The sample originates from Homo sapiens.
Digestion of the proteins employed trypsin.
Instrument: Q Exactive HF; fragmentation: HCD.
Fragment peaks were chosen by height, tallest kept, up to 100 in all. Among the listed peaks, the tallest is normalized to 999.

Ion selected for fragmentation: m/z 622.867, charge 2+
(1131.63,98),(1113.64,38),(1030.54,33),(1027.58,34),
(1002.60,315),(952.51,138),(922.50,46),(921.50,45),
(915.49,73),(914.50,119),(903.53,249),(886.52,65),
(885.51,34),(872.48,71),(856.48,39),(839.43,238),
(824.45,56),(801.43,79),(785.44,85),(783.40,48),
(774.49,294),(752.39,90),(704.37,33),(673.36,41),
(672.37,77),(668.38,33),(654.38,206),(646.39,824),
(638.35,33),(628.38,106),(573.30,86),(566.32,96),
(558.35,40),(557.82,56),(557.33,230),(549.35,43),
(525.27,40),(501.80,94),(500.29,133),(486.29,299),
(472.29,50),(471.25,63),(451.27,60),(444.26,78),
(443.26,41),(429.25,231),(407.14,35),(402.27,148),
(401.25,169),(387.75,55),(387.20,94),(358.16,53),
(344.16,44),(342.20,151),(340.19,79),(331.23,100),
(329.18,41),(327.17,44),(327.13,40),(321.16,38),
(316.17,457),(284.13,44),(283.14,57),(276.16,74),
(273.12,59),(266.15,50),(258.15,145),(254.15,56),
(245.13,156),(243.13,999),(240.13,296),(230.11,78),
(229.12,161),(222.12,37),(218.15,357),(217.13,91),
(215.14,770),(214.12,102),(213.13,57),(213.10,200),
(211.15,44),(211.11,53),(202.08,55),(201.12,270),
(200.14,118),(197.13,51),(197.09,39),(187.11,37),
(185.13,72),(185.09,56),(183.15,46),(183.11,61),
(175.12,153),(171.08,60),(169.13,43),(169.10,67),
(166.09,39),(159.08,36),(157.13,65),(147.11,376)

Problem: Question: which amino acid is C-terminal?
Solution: That is lysine (K).

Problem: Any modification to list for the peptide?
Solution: None to report.

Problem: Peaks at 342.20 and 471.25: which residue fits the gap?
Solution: gap=129.05; residue=glutamate (E); residue mass=129.04

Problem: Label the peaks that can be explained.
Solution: 147.11 [y1], 157.13 [int(AI-CO)], 185.13 [int(AI)], 200.14 [y2-H2O], 201.12 [y2-NH3], 211.11 [int(EV-H2O)], 215.14 [a2], 217.13 [int(PF-CO)], 218.15 [y2], 229.12 [int(EV)], 240.13 [int(EK-H2O)], 243.13 [b2], 245.13 [int(PF)], 258.15 [int(EK)], 316.17 [int(PFA)], 331.23 [y3], 340.19 [b6-NH3²⁺], 342.20 [b3], 358.16 [int(EVE)], 387.75 [y7²⁺], 402.27 [y4], 429.25 [int(PFAI)], 443.26 [y8-H2O²⁺], 444.26 [int(KPFA)], 471.25 [b4], 500.29 [int(PFAIA)], 501.80 [y9²⁺], 549.35 [y5], 566.32 [y10²⁺], 646.39 [y6], 774.49 [y7], 885.51 [y8-H2O], 903.53 [y8], 914.50 [b8], 1002.60 [y9], 1027.58 [b9], 1113.64 [y10-H2O], 1131.63 [y10]

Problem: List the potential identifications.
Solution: IEVEKPFAIAK 0.99